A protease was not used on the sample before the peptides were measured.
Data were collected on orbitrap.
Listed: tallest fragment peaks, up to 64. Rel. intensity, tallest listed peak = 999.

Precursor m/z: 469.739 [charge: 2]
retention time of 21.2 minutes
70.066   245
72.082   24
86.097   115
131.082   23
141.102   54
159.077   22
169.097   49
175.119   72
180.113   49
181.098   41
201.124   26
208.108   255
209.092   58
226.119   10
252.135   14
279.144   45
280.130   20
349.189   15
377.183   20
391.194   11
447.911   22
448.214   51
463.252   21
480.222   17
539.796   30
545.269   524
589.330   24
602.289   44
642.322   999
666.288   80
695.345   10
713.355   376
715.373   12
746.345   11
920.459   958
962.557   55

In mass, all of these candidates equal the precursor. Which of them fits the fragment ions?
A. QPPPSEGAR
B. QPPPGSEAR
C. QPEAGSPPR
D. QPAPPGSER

Candidate D. b and y ions with a match: 3 for A, 3 for B, 3 for C and 7 for D.

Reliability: 99%
Matched peaks:
175.119 y1
391.194 y3
448.214 y4
545.269 y5
642.322 y6
713.355 y7
226.119 b2
695.345 y7-H2O
208.108 b2-H2O
209.092 b2-NH3
279.144 b3-H2O
280.130 b3-NH3
377.183 b4-NH3
746.345 b8-H2O
141.102 internal PA-CO
169.097 internal PA
252.135 internal PPG
70.066 P immonium